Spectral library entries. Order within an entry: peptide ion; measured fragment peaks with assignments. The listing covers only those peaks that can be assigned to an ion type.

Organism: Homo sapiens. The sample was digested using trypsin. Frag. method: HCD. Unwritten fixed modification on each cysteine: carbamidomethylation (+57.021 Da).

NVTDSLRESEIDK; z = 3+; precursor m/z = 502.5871
101.108 2 "imm. K", 102.055 9 "imm. E", 129.102 45 "y1-H2O", 130.086 36 "y1-NH3", 147.113 47 "y1"
173.129 5 "internal VT-CO", 183.113 6 "internal VT-H2O", 186.124 100 "a2", 197.092 2 "b2-NH3", 199.072 4 "internal TD-H2O"
201.123 14 "internal VT", 214.119 12 "b2", 217.082 8 "internal TD", 229.118 18 "internal ID", 244.129 8 "y2-H2O"
245.114 4 "y2-NH3", 262.140 36 "y2", 304.114 4 "internal TDS", 375.224 11 "y3", 438.724 6 "y7^2+"
495.268 5 "y8^2+", 538.782 39 "y9^2+", 587.788 2 "y10-NH3^2+", 591.298 2 "y5", 596.296 21 "y10^2+"
637.814 7 "y11-H2O^2+", 646.819 78 "y11^2+", 696.356 8 "y12^2+"
Match confidence: very strong, 99%